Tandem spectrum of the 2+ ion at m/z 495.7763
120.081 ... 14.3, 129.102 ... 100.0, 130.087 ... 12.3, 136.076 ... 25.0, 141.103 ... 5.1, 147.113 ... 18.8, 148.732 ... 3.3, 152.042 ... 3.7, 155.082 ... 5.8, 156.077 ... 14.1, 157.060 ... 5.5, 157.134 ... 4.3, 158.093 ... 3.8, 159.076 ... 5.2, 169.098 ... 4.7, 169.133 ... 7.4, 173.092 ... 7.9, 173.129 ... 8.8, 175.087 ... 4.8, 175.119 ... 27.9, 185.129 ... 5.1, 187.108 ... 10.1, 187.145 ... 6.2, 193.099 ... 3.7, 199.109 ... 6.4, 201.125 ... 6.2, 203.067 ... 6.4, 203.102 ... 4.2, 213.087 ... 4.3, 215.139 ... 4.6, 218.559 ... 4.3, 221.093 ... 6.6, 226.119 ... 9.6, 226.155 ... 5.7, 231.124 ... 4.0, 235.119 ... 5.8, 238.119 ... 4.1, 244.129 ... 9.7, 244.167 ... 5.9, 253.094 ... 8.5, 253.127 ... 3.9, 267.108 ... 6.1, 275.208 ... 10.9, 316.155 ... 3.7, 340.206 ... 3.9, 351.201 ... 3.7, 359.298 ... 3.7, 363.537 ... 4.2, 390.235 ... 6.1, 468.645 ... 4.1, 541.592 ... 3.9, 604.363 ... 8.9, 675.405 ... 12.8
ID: SDIATIDKK - secure, 99%
Mods: none; Elemental formula: C42H75N11O16; Calculated monoisotopic mass: 989.5393 Da; Mass error: -1.3 ppm; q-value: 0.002; Order not shown by the fragments: S1-D2, T5-I6
Ion assignments: y1+ +K at 147.113, y2+ +K at 275.208, y3+ +D at 390.235, y5+ +TI at 604.363, y6+ +A at 675.405, b2+ +SD at 203.067, b3+ +I at 316.155, y1-H2O+ at 129.102, y1-NH3+ at 130.087

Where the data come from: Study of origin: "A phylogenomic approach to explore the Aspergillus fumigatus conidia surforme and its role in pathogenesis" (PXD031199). Experimental condition: material: conidial surface peptides (trypsin shaving); medium: potato dextrose agar. Proteins were digested with trypsin. Instrument of acquisition: Q Exactive HF.